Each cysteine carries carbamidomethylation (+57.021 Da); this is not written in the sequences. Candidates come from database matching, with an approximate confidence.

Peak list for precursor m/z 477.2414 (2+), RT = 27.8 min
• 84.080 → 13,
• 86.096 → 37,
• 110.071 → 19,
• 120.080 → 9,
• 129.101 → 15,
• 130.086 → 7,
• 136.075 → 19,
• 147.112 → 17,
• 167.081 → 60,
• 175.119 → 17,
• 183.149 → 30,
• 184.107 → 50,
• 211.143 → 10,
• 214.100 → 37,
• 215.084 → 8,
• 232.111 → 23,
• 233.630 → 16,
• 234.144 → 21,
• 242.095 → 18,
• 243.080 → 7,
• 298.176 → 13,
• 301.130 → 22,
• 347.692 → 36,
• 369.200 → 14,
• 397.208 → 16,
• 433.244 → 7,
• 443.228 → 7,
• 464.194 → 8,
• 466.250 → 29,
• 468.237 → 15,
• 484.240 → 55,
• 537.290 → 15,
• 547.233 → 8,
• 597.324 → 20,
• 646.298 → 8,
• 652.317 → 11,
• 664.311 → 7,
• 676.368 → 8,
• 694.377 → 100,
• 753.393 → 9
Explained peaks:
  694.377 y6
  484.240 y4
  86.096 Imm-L/I
  347.692 y6^2
  183.149 int(PI-28)
  232.111 a2
  234.144 y2
  597.324 y5
  136.075 Imm-Y
  242.095 b2-18
  147.112 y1
  397.208 y3
  468.237 parent-18^2
  129.101 y1-18
  84.080 Imm-K-17
  298.176 int(PIS)
  211.143 int(PI)
  676.368 y6-18
  243.080 b2-17
  130.086 y1-17
Match: QMPISYSK (prob. 0.99)
Formula: C42H68N10O13S
Monoisotopic mass: 952.4688 Da
Mass error: -0.6 ppm
Bond coverage: 6 of 7
Source protein: 2-oxoisovalerate dehydrogenase subunit alpha (TGME49_239490, S8GG59)
Protein positions: 312-319
Species: Toxoplasma gondii
Measured neutral mass: 952.468 Da
Residues the ladder does not order: Q1-M2
Another precursor seems to contribute: YHYTVIDAPGHR/3 at m/z 476.91, with y1 175.119, b2 301.130, y3 369.200, b3 464.194, y4 466.250, y5 537.290, y6 652.317, b5 664.311

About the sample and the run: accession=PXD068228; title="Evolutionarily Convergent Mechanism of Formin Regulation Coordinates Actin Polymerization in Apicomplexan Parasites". Sample organism: Toxoplasma gondii ME49. The protease used was trypsin. Instrument for these spectra: Orbitrap Eclipse.